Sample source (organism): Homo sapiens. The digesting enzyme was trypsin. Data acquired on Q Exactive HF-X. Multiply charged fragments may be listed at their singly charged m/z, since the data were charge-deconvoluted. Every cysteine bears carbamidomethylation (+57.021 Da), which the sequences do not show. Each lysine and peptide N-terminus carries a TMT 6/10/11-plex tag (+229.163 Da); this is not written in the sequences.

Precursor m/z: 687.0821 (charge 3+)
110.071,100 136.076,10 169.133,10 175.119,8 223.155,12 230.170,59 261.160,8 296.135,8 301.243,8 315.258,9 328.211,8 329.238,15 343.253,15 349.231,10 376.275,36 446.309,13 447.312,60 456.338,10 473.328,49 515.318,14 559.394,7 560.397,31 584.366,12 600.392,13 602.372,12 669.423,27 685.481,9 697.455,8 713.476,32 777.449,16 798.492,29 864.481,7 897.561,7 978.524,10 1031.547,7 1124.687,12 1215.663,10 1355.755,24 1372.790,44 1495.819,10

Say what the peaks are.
{"376.275": "y1 +K", "473.328": "y2 +P", "602.372": "y3 +E", "798.492": "y5 +PV", "343.253": "b1 +L", "456.338": "b2 +I", "600.392": "b4 +SG", "713.476": "b5 +L", "897.561": "b7 +PS", "1124.687": "b9 +LN", "584.366": "y3-H2O", "315.258": "a1", "685.481": "a5", "110.071": "immonium H", "230.170": "cleaved tag"}

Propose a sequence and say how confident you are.
LISGLPSLNHPVEPK
P(correct): 99%

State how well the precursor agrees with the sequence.
The error is +0.1 ppm relative to the theoretical m/z of 687.0820.

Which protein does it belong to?
N-alpha-acetyltransferase 25, NatB auxiliary subunit (NAA25, Q14CX7), residues 696 to 710.

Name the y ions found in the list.
y1, y2, y3 and y5.